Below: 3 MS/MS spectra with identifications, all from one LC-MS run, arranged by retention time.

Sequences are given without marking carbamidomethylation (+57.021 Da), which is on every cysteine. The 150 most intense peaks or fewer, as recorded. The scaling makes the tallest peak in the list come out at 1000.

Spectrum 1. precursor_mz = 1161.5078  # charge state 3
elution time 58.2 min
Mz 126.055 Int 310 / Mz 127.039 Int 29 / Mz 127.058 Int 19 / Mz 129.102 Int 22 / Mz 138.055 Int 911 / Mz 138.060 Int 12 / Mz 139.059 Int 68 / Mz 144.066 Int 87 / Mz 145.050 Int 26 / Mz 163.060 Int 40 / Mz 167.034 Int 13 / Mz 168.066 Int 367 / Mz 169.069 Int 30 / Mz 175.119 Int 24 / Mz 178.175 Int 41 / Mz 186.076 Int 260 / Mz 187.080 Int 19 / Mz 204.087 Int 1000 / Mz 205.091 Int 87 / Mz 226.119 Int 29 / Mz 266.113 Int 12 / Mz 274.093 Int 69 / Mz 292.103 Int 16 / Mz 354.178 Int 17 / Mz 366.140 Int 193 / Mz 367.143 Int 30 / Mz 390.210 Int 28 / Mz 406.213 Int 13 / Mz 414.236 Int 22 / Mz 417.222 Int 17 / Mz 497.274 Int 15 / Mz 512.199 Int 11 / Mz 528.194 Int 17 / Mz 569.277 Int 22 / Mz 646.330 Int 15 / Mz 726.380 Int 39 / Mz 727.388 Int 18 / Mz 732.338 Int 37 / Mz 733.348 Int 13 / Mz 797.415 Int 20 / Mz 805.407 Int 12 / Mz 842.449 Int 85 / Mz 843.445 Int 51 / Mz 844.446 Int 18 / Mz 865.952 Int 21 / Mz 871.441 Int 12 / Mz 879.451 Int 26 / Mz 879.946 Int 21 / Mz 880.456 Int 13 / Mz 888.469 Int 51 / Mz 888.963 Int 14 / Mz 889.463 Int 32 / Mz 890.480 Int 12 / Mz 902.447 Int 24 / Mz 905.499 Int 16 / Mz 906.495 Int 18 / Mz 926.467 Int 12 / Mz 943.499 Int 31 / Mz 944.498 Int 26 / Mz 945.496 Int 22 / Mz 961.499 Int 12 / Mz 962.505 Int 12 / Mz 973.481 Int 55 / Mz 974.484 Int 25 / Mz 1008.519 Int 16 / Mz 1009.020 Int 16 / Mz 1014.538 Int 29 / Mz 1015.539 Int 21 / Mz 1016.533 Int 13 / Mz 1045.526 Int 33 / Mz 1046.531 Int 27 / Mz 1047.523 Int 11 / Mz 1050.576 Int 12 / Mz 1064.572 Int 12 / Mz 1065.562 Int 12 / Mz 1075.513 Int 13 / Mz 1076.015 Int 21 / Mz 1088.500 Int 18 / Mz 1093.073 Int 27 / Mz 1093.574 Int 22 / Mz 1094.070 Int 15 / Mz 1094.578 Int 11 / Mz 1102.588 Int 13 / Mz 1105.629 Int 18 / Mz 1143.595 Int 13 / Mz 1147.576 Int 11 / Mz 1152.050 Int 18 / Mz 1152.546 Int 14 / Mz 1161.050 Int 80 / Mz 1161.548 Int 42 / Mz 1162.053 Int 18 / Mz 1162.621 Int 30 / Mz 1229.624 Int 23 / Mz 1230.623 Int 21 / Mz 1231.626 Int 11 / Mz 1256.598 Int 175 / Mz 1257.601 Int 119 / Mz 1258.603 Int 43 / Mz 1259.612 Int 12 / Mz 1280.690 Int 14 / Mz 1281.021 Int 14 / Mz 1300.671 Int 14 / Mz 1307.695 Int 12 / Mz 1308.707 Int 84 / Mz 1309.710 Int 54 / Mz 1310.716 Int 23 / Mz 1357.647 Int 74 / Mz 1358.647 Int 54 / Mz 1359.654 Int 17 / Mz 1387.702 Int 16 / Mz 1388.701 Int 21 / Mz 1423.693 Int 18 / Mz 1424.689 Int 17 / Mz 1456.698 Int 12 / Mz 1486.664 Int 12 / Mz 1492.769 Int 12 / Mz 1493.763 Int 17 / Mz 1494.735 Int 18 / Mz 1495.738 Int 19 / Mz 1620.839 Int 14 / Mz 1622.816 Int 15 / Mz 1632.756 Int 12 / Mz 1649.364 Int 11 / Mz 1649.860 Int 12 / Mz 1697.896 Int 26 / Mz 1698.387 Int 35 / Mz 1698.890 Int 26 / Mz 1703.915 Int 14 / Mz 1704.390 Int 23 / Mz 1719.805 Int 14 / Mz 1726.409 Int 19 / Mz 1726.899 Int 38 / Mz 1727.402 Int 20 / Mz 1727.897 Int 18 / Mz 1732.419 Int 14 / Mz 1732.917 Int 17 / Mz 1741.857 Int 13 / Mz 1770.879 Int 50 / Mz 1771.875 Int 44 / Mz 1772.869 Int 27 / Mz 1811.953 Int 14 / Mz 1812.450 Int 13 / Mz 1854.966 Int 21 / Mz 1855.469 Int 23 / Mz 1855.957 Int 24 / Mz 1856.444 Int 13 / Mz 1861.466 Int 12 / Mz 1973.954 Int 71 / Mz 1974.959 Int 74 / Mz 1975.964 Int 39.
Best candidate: ISNVTPADAGIYYCVK plus an N-glycan near 1712 Da; its composition is open (90%)
Precursor neutral mass: 3481.502 Da
Marked peaks: 129.102 (y1-H2O); 138.055 (HexNAc fragment oxonium); 139.059 (HexNAc fragment oxonium 13C); 144.066 (HexNAc fragment oxonium); 168.066 (HexNAc-2H2O oxonium); 169.069 (HexNAc-2H2O oxonium 13C); 186.076 (HexNAc-H2O oxonium); 187.080 (HexNAc-H2O oxonium 13C); 204.087 (HexNAc oxonium); 205.091 (HexNAc oxonium 13C); 366.140 (HexHexNAc oxonium); 367.143 (HexHexNAc oxonium 13C); 406.213 (y3); 414.236 (b4); 497.274 (b5-H2O); 512.199 (HexHexNAcFuc oxonium); 528.194 (Hex2HexNAc oxonium); 569.277 (y4); 732.338 (y5); 733.348 (y5 13C); 902.447 (y7); 926.467 (b10); 973.481 (y8); 974.484 (y8 13C); 1088.500 (y9); 1256.598 (y11); 1257.601 (y11 13C); 1258.603 (y11 13C2); 1259.612 (y11 13C3); 1357.647 (y12); 1358.647 (y12 13C); 1359.654 (y12 13C2); 1770.879 (Y0); 1771.875 (Y0 13C); 1772.869 (Y0 13C2); 1973.954 (Y1); 1974.959 (Y1 13C); 1975.964 (Y1 13C2)

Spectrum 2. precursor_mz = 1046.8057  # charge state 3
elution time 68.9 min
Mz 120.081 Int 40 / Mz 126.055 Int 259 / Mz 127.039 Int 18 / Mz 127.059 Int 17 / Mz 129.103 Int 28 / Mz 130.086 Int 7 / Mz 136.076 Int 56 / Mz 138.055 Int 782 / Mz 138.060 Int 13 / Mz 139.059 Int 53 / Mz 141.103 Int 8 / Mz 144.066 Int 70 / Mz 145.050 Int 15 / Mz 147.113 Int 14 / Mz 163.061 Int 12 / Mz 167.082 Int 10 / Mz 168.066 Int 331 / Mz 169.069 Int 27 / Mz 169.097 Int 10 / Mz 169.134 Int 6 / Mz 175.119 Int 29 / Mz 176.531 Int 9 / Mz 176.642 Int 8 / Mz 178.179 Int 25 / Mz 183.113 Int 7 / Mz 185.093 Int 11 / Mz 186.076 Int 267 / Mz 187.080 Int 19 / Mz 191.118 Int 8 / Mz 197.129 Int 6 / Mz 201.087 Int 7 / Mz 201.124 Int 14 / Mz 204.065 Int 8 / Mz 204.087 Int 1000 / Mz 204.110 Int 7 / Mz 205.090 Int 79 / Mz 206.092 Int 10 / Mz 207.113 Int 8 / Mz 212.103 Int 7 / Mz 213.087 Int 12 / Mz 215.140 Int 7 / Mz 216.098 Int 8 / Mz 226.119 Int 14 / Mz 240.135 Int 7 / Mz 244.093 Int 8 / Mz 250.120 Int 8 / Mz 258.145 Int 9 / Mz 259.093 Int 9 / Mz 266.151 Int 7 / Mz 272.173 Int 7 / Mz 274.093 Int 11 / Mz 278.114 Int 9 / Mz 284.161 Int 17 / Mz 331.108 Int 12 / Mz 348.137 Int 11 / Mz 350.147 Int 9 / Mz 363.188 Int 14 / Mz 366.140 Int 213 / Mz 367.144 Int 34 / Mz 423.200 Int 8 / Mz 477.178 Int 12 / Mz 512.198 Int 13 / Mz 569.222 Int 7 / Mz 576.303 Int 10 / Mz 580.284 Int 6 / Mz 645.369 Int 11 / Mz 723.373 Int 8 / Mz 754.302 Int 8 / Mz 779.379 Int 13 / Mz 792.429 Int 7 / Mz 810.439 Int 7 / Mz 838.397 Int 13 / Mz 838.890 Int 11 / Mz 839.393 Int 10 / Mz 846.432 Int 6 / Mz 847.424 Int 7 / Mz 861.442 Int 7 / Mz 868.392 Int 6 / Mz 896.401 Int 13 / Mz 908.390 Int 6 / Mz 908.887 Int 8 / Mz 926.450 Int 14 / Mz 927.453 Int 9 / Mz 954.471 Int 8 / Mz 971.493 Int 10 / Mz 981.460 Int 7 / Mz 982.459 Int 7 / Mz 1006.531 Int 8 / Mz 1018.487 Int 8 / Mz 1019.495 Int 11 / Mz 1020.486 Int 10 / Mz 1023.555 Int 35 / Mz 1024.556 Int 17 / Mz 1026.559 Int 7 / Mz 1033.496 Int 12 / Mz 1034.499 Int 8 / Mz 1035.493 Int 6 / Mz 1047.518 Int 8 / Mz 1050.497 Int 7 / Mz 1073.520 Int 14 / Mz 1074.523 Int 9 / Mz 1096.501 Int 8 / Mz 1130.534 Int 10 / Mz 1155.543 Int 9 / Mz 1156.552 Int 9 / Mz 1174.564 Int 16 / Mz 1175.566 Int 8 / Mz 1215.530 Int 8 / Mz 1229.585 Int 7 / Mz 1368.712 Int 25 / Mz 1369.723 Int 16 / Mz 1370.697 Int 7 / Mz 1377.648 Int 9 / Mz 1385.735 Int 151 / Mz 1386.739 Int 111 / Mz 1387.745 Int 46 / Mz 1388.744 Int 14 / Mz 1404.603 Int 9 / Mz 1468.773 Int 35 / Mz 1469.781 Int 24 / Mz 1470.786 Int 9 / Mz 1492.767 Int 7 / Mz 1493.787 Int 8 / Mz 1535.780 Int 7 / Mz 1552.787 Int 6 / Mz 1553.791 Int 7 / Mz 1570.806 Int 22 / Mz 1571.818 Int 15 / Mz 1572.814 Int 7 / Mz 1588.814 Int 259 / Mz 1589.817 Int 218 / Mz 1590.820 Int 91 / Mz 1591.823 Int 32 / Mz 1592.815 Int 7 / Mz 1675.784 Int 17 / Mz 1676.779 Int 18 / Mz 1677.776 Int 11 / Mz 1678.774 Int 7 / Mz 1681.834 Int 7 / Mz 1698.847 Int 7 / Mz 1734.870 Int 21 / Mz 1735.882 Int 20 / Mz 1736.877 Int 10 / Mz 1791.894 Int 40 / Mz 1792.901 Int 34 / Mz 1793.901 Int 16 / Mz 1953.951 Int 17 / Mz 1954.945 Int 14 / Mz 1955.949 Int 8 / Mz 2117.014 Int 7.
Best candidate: LSTLTFFNVSEK, glycosylated (about 1753 Da of glycan, composition uncertain) (90%)
Precursor neutral mass: 3137.395 Da
Marked peaks: 120.081 (imm. F); 129.103 (y1-H2O); 138.055 (HexNAc fragment oxonium); 139.059 (HexNAc fragment oxonium 13C); 144.066 (HexNAc fragment oxonium); 147.113 (y1); 168.066 (HexNAc-2H2O oxonium); 169.069 (HexNAc-2H2O oxonium 13C); 186.076 (HexNAc-H2O oxonium); 187.080 (HexNAc-H2O oxonium 13C); 197.129 (int(TL-H2O)); 201.124 (b2); 204.087 (HexNAc oxonium); 205.090 (HexNAc oxonium 13C); 206.092 (HexNAc oxonium 13C2); 215.140 (int(TL)); 258.145 (y2-H2O); 284.161 (b3-H2O); 363.188 (y3); 366.140 (HexHexNAc oxonium); 367.144 (HexHexNAc oxonium 13C); 512.198 (HexHexNAcFuc oxonium); 576.303 (y5); 645.369 (b6-H2O); 971.493 (y8); 1023.555 (b9); 1024.556 (b9 13C); 1385.735 (Y0); 1386.739 (Y0 13C); 1387.745 (Y0 13C2); 1388.744 (Y0 13C3); 1588.814 (Y1); 1589.817 (Y1 13C); 1590.820 (Y1 13C2); 1591.823 (Y1 13C3); 1734.870 (Y1+Fuc); 1735.882 (Y1+Fuc 13C); 1736.877 (Y1+Fuc 13C2); 1791.894 (Y2); 1792.901 (Y2 13C); 1793.901 (Y2 13C2); 1953.951 (Y3); 1954.945 (Y3 13C); 1955.949 (Y3 13C2)

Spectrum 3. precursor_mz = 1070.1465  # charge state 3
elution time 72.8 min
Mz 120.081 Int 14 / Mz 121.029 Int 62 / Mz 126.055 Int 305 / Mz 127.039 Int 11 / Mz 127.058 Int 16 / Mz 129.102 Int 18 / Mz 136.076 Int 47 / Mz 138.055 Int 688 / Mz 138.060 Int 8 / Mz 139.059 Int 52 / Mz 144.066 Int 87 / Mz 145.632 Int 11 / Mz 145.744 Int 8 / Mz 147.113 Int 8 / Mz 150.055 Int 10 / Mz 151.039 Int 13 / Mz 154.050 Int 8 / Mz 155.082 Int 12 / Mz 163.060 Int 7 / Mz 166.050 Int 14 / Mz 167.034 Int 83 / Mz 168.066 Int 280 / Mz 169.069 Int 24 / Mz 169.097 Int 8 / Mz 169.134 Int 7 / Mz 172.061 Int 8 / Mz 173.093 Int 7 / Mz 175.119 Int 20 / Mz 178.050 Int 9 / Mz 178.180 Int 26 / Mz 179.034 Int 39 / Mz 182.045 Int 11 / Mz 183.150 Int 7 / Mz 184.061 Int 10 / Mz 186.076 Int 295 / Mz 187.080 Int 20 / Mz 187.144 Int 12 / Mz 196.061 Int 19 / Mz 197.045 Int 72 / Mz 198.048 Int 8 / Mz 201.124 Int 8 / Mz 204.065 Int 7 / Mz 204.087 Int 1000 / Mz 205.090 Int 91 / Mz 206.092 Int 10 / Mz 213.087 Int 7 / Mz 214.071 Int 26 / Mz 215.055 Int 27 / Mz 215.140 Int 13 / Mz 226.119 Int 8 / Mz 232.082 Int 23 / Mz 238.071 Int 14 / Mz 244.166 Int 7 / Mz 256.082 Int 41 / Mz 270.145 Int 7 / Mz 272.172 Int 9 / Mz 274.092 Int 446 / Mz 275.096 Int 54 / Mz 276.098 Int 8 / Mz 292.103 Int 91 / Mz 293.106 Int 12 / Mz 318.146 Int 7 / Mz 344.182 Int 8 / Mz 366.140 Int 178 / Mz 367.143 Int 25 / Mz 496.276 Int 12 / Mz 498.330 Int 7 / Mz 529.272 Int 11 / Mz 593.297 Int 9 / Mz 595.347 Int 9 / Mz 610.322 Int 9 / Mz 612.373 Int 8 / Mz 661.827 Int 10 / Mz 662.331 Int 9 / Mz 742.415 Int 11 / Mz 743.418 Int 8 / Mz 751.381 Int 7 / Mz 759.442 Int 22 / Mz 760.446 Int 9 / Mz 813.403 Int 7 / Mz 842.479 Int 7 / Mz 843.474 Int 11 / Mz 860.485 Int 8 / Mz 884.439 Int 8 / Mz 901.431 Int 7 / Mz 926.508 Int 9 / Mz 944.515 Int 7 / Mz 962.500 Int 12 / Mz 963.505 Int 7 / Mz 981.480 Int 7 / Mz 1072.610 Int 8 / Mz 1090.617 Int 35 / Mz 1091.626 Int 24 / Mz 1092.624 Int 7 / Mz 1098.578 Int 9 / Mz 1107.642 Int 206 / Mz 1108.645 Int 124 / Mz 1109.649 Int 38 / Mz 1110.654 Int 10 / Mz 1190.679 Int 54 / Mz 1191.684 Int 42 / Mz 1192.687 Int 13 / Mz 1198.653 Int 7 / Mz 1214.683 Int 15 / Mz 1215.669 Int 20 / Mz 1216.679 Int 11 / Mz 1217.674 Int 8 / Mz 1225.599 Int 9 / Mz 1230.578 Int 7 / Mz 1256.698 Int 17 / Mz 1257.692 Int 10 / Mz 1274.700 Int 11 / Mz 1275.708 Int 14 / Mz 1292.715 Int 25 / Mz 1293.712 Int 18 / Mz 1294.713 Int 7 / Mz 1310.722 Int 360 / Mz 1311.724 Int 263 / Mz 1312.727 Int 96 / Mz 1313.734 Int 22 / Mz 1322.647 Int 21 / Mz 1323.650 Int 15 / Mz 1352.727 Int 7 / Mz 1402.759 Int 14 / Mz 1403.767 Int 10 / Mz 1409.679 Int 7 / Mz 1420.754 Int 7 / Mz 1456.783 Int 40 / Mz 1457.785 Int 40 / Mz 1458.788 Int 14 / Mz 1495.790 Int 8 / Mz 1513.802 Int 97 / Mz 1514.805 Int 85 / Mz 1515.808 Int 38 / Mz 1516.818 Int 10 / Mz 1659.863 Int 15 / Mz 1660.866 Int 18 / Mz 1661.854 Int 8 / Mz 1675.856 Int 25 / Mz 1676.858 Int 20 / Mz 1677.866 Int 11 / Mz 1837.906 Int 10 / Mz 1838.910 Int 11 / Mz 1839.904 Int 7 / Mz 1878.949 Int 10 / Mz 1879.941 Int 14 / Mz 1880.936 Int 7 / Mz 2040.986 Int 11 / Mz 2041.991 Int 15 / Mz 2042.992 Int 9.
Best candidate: VLTLANFTTK carrying about 2101 Da of N-glycan of unsettled composition (90%)
Precursor neutral mass: 3207.418 Da
Marked peaks: 120.081 (imm. F); 129.102 (y1-H2O); 138.055 (HexNAc fragment oxonium); 139.059 (HexNAc fragment oxonium 13C); 144.066 (HexNAc fragment oxonium); 168.066 (HexNAc-2H2O oxonium); 169.069 (HexNAc-2H2O oxonium 13C); 186.076 (HexNAc-H2O oxonium); 187.080 (HexNAc-H2O oxonium 13C); 187.144 (int(LT-CO)); 204.087 (HexNAc oxonium); 205.090 (HexNAc oxonium 13C); 206.092 (HexNAc oxonium 13C2); 215.140 (int(LT)); 274.092 (NeuAc-H2O oxonium); 275.096 (NeuAc-H2O oxonium 13C); 276.098 (NeuAc-H2O oxonium 13C2); 292.103 (NeuAc oxonium); 293.106 (NeuAc oxonium 13C); 366.140 (HexHexNAc oxonium); 367.143 (HexHexNAc oxonium 13C); 496.276 (y4); 742.415 (b7-NH3); 743.418 (b7-NH3 13C); 759.442 (b7); 760.446 (b7 13C); 843.474 (b8-NH3); 1107.642 (Y0); 1108.645 (Y0 13C); 1109.649 (Y0 13C2); 1110.654 (Y0 13C3); 1310.722 (Y1); 1311.724 (Y1 13C); 1312.727 (Y1 13C2); 1313.734 (Y1 13C3); 1456.783 (Y1+Fuc); 1457.785 (Y1+Fuc 13C); 1458.788 (Y1+Fuc 13C2); 1513.802 (Y2); 1514.805 (Y2 13C); 1515.808 (Y2 13C2); 1516.818 (Y2 13C3); 1659.863 (Y2+Fuc); 1660.866 (Y2+Fuc 13C); 1675.856 (Y3); 1676.858 (Y3 13C); 1677.866 (Y3 13C2)

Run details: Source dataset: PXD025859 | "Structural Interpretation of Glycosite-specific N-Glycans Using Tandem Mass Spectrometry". The sample: organism: Mus musculus; material: brain; treatment: untreated; extract: MAX glycopeptide enrichment. The enzyme used for digestion was trypsin. Tandem mass spectra were obtained on Orbitrap Fusion Lumos by means of HCD fragmentation.